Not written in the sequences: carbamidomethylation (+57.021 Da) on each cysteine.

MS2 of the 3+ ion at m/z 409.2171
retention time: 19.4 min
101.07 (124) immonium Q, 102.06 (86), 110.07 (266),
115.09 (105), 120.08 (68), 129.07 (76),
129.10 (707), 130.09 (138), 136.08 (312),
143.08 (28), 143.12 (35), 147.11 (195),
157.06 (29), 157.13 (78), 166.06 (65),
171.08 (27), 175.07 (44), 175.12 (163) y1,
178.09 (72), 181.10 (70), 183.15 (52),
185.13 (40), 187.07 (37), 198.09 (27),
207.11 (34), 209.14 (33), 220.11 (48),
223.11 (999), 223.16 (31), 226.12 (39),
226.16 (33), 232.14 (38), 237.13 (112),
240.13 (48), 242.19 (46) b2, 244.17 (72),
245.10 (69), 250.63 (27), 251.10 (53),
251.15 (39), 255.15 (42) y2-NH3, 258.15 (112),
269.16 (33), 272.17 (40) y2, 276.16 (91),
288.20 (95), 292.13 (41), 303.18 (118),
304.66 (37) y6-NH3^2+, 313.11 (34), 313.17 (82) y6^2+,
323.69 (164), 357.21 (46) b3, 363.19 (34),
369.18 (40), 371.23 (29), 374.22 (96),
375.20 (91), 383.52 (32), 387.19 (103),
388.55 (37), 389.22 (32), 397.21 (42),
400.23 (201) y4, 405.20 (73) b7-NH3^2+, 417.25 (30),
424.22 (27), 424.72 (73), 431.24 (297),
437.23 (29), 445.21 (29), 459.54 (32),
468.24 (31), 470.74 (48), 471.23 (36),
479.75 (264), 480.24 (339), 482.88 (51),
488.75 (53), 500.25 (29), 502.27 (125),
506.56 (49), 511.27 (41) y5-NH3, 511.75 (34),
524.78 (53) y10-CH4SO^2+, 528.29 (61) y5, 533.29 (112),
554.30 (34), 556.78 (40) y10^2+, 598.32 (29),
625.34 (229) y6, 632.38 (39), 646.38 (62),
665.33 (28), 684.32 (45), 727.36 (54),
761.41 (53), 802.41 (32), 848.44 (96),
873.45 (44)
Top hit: IKDPM(ox)PQGAPR
ID confidence: high, 90%
PTMs: oxidation on M5 | Theoretical neutral mass: 1224.6285 Da | Intensity explained: 14% | Backbone bonds with an ion: 8 of 10 | Protein's organism: Mus musculus | Observed mass: 1224.629 Da | Residues whose order the peaks leave open: P4-M5, G8-A9
Apparently also in the isolation window: SYQSDLKEEK, charge 3, m/z 409.54; its peaks: y1 147.11, b2 251.10, y2 276.16, y4 533.29, y5 646.38, y6 761.41, y7 848.44

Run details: The material is from Mus musculus. The sample: strain: T. gondii ME49 expressing GFP and luciferase; material: bone marrow-derived dendritic cells; treatment: Toxoplasma gondii infection; time: 2 h post-infection. The proteins had been digested by trypsin. MS2 spectra: HCD, acquired on Q Exactive HF.